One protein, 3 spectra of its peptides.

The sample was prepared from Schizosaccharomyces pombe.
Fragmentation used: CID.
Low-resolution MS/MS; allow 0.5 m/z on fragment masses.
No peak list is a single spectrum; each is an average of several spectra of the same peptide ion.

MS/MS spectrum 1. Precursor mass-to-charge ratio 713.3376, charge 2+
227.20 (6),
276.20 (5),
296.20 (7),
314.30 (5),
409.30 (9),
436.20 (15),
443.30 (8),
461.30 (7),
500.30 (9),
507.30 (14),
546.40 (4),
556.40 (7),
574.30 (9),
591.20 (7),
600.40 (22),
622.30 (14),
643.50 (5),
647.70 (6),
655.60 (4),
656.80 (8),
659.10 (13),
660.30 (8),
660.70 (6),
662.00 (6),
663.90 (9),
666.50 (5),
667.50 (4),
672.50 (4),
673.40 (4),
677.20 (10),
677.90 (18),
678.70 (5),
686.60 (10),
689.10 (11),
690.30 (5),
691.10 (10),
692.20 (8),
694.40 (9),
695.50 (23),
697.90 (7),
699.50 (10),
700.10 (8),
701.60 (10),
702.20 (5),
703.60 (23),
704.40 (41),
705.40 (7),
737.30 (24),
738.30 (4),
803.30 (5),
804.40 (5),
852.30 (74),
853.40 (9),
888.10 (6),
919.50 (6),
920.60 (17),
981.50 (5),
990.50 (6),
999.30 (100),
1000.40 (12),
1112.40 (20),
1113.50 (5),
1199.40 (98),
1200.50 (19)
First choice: IISLFDDDAC[Carbamidomethyl]TR 99%
Peaks accounted for:
227.20: b2
276.20: y2
296.20: b3-H2O
314.30: b3
409.30: b4-H2O
436.20: y3
500.30: y8^2
507.30: y4
546.40: a5
556.40: b5-H2O
574.30: b5
600.40: y10^2
622.30: y5
656.80: y11^2
704.40: parent-H2O^2
737.30: y6
738.30: y6 M+1
852.30: y7
853.40: y7 M+1
919.50: b8
981.50: y8-H2O
990.50: b9
999.30: y8
1000.40: y8 M+1
1112.40: y9
1113.50: y9 M+1
1199.40: y10
1200.50: y10 M+1

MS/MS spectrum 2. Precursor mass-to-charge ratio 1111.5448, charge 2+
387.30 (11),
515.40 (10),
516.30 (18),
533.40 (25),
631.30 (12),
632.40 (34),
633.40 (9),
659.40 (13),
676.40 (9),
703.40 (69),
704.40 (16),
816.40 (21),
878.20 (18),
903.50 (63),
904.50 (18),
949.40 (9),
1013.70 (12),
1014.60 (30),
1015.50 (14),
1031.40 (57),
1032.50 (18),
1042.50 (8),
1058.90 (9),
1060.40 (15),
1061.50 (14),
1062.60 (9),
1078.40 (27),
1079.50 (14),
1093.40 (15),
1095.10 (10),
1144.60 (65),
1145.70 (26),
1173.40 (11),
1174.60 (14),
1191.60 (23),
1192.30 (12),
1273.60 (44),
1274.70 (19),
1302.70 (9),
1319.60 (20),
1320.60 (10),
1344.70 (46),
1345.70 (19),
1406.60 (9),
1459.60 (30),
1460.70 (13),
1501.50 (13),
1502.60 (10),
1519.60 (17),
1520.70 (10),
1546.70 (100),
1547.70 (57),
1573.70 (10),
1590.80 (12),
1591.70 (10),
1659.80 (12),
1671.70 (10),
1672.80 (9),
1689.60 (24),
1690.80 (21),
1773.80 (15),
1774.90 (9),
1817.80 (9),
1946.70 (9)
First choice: LGYDNISDAEIQSLAVQEEK 99%
Peaks accounted for:
533.40: y4
632.40: y5
633.40: y5 M+1
659.40: b6-NH3
676.40: b6
703.40: y6
704.40: y6 M+1
816.40: y7
878.20: b8
903.50: y8
904.50: y8 M+1
949.40: b9
1031.40: y9
1032.50: y9 M+1
1060.40: b10-H2O
1078.40: b10
1079.50: b10 M+1
1144.60: y10
1145.70: y10 M+1
1173.40: b11-H2O
1174.60: b11-NH3
1191.60: b11
1273.60: y11
1274.70: y11 M+1
1302.70: b12-NH3
1319.60: b12
1320.60: b12 M+1
1344.70: y12
1345.70: y12 M+1
1406.60: b13
1459.60: y13
1460.70: y13 M+1
1519.60: b14
1520.70: b14 M+1
1546.70: y14
1547.70: y14 M+1
1573.70: b15-NH3
1590.80: b15
1591.70: b15 M+1
1659.80: y15
1671.70: b16-H2O
1773.80: y16
1774.90: y16 M+1
1817.80: b17

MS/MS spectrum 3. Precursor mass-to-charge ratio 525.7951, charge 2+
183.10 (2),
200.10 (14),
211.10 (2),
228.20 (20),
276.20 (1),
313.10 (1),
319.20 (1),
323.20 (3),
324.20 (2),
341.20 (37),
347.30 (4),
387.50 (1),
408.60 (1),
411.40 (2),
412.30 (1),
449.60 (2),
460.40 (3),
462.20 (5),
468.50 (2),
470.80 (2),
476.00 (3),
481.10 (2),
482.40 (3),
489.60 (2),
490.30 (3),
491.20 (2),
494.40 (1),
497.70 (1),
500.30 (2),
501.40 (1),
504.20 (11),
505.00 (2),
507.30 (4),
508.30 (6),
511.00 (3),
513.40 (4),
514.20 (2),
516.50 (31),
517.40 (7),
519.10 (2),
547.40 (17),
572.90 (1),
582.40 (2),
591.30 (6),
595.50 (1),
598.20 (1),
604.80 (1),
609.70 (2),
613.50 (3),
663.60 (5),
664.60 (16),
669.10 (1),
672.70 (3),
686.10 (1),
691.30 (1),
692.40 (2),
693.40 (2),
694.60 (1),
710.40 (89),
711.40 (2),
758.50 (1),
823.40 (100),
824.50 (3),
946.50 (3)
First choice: NLLYSIAEK 99%
Peaks accounted for:
200.10: a2
228.20: b2
323.20: b3-H2O
341.20: b3
347.30: y3
504.20: b4
516.50: parent-H2O^2
547.40: y5
591.30: b5
692.40: y6-H2O
710.40: y6
711.40: y6 M+1
823.40: y7
824.50: y7 M+1

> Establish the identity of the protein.
Uncharacterized membrane protein C6F6.13c (SPAC607.08c, Q9US10).

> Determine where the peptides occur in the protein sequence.
IISLFDDDACTR (6-17), NLLYSIAEK (120-128), LGYDNISDAEIQSLAVQEEK (511-530).

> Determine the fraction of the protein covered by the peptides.
In residues: 41 of 579, or 7%.